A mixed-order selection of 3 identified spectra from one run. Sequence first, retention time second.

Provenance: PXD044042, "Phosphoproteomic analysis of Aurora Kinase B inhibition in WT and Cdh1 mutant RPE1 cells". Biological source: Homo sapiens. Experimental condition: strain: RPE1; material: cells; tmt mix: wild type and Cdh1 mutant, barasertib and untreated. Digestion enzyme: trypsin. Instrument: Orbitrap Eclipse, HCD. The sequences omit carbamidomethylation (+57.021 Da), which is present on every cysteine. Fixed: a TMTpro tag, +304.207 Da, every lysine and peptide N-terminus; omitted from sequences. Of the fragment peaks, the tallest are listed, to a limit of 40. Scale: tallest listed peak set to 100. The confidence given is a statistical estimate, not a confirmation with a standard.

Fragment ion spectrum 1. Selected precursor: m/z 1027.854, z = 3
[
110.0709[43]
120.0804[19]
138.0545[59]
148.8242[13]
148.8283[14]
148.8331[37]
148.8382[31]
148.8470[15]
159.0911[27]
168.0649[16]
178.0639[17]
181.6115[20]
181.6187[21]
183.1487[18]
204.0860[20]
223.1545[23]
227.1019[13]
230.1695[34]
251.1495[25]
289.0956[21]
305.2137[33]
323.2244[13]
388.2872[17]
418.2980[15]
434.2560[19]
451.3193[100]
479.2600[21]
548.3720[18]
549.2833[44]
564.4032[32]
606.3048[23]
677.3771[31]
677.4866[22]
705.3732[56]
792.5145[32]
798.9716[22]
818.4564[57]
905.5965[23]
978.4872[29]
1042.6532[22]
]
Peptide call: EDGVLCCQGECQWLHLDLIK, 99%
Peak annotations: 451.3193 [y1], 818.4564 [b5], 705.3732 [b4], 549.2833 [b2], 110.0709 [imm H], 305.2137 [tag ion], 564.4032 [y2], 792.5145 [y4], 677.3771 [a4], 978.4872 [b6], 159.0911 [imm W], 251.1495 [int LH], 223.1545 [int LH-CO], 606.3048 [b3], 905.5965 [y5], 1042.6532 [y6], 677.4866 [y3], 289.0956 [int CQ], 479.2600 [int LHLD], 434.2560 [b1]
Retention time: 103.1 min

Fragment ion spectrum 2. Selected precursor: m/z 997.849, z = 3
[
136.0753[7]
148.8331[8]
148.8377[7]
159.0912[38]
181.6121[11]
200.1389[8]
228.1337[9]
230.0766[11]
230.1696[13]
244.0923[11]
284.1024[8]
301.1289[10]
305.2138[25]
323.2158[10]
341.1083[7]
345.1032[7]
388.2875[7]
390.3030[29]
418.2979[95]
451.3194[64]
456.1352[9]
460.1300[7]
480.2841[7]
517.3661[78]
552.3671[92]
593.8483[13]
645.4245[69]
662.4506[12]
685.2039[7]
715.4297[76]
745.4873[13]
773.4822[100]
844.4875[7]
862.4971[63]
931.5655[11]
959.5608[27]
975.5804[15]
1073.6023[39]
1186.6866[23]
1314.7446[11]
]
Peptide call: IVQQWNLQDNDDDQLFYTK, 99%
Peak annotations: 773.4822 [b4], 418.2979 [b1], 552.3671 [y2], 517.3661 [b2], 715.4297 [y3], 645.4245 [b3], 451.3194 [y1], 862.4971 [y4], 1073.6023 [b6], 159.0912 [imm W], 390.3030 [a1], 959.5608 [b5], 305.2138 [tag ion], 1186.6866 [b7], 975.5804 [y5], 745.4873 [a4], 244.0923 [int QD], 931.5655 [a5], 230.0766 [int DN], 1314.7446 [b8], 301.1289 [int WN], 228.1337 [int VQ], 200.1389 [int VQ-CO], 460.1300 [int DNDD], 345.1032 [int DND], 844.4875 [y4-H2O], 136.0753 [imm Y]
Retention time: 96.0 min

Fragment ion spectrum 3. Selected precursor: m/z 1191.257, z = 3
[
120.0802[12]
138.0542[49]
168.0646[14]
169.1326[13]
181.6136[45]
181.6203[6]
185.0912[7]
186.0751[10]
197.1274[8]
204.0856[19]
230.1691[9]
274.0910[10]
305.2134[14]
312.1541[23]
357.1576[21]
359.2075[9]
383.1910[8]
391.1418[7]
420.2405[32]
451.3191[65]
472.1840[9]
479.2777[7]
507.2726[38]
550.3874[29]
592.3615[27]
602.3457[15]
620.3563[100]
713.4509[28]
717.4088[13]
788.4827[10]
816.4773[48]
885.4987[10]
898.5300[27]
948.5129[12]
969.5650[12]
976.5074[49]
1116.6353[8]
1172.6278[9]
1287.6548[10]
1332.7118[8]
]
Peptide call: DSLPVCPVDASGCFTTEVTDFAGQYVK, 99%
Peak annotations: 620.3563 [b3], 451.3191 [y1], 976.5074 [b6], 816.4773 [b5], 507.2726 [b2], 420.2405 [b1], 550.3874 [y2], 713.4509 [y3], 898.5300 [y5], 592.3615 [a3], 312.1541 [int PVD], 357.1576 [int PVC], 602.3457 [b3-H2O], 305.2134 [tag ion], 169.1326 [int PV-CO], 717.4088 [b4], 969.5650 [y6], 120.0802 [imm F], 948.5129 [a6], 788.4827 [a5], 1287.6548 [b9], 472.1840 [int CPVD], 1172.6278 [b8], 197.1274 [int PV], 1116.6353 [y7], 383.1910 [int PVDA], 1332.7118 [y9], 479.2777 [a2]
Retention time: 119.1 min